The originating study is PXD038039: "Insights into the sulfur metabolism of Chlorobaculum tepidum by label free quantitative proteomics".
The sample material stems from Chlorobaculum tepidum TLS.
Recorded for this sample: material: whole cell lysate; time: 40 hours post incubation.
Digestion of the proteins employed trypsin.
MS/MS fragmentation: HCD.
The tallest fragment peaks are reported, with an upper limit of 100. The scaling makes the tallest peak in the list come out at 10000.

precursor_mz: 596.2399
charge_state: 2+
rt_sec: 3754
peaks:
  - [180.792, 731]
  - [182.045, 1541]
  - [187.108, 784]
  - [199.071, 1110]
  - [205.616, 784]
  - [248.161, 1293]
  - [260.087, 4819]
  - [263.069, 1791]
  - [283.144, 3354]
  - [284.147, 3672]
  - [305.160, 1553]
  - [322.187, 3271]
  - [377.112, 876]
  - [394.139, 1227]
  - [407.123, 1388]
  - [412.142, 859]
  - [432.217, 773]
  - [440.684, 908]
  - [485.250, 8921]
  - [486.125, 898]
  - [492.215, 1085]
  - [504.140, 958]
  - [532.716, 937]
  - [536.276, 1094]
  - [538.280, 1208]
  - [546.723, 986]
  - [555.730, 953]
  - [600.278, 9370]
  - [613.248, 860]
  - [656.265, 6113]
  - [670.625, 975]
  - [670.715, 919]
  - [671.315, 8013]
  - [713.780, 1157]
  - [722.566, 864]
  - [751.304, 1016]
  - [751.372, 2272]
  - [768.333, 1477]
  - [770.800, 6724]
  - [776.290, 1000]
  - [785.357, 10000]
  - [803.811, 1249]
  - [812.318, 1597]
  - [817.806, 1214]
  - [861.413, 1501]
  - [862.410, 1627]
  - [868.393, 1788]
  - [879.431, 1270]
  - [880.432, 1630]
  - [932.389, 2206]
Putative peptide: SGDM[+15.9949]NADYFR
Match confidence: 99%
Mods: oxidation on M4
Elemental formula: C49H70N14O19S
Theoretical neutral mass: 1190.4662 Da
Source protein: NmrA-like domain-containing protein (CT1084, Q8KDG6)
Location: 262-271
Neutral mass: 1190.465 Da
Peaks accounted for: 260.087 -> b3, 263.069 -> internal DM[+15.9949], 305.160 -> y2-NH3, 322.187 -> y2, 377.112 -> internal DM[+15.9949]N, 407.123 -> b4, 485.250 -> y3, 504.140 -> b5-NH3, 600.278 -> y4, 671.315 -> y5, 768.333 -> y6-NH3, 785.357 -> y6, 868.393 -> y7-CH4SO, 932.389 -> y7